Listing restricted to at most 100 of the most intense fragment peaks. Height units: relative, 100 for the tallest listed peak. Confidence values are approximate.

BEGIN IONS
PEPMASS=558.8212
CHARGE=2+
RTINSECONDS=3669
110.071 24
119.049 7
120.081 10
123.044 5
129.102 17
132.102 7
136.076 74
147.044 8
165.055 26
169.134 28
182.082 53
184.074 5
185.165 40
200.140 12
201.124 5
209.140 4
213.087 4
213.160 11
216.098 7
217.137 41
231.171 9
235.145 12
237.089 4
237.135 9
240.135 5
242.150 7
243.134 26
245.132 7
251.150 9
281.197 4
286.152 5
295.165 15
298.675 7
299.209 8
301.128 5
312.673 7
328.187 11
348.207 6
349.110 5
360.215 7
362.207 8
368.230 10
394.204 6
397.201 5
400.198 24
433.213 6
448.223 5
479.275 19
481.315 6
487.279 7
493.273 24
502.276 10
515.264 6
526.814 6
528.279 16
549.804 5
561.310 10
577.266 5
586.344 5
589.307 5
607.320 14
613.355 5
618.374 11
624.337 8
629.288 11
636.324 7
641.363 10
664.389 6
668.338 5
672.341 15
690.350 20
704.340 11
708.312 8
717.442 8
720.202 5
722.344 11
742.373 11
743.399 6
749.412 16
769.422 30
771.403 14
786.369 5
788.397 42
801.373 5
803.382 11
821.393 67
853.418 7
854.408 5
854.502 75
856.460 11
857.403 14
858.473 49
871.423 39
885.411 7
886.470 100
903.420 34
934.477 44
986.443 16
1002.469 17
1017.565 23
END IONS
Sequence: VYHVHLHVL
Match confidence: confident
Modified residues: none | Calculated mass: 1115.6240 Da | Mass error: +3.4 ppm | Matched intensity: 33% | Source protein: Adenosine 5'-monophosphoramidase HINT1 (HINT1, P49773) | Organism: Homo sapiens | Neutral mass: 1115.628 Da | Residues the ladder does not order: none
Peak annotations: {"y1": 132.10, "y2": 231.17, "y3": 368.23, "y4": 481.32, "y5": 618.37, "y6": 717.44, "y7": 854.50, "y8": 1017.57, "b3": 400.20, "b5": 636.32, "b6": 749.41, "b7": 886.47, "b8++": 493.27, "y2-H2O": 213.16, "b2-H2O": 245.13, "a2": 235.15, "a7": 858.47, "HVHL internal": 487.28, "immonium H": 110.07, "immonium Y": 136.08}

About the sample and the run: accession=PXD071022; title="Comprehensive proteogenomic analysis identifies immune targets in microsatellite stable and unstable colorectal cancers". Sampled organism(s): Homo sapiens. Conditions of this sample: material: primary tumor tissue (large intestine); clinical group: colorectal adenocarcinoma; extract: HLA class I peptides (W6/32 immunoprecipitation). Measurement was carried out with no protease digestion. Instrument for these spectra: Orbitrap Ascend.